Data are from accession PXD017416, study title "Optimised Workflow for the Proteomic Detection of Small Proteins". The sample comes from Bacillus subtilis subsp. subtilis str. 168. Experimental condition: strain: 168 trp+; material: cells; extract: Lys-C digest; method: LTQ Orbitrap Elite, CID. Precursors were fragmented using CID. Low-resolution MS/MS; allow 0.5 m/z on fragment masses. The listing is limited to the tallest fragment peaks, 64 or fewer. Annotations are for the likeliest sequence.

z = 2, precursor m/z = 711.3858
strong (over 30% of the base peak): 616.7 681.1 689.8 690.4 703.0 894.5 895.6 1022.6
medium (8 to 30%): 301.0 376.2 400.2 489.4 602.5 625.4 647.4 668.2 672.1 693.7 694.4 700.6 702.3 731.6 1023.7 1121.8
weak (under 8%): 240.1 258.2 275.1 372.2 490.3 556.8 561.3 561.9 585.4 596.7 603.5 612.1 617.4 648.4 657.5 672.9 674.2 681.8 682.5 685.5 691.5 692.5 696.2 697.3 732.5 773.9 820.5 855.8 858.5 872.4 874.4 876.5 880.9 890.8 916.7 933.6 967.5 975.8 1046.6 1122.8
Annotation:
mz,ion
275.1,y2+ +QK
376.2,y3+ +T
489.4,y4+ +L
602.5,y5+ +L
731.6,y6+ +E
894.5,y7+ +Y
1022.6,y8+ +K
1121.8,y9+ +V
625.4,y10++ +Q
301.0,b2+ +(+43.01)-EQ
400.2,b3+ +V
820.5,b6+ +KYE
933.6,b7+ +L
1046.6,b8+ +L
258.2,y2-NH3+
585.4,y5-NH3+
876.5,y7-H2O+
372.2,a3+
702.3,parent-H2O++
490.3,y4+ isotope
603.5,y5+ isotope
732.5,y6+ isotope
895.6,y7+ isotope
1023.7,y8+ isotope
1122.8,y9+ isotope
Interpretation: (+43.01)-EQVKYELLTQK (confidence 0.85)
Mods: carbamylation on the N-terminus | Elemental formula: C63H104N16O21 | Backbone bonds with an ion: 9 of 10 | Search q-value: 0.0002 | Order not fixed by the main ion series: Q10-K11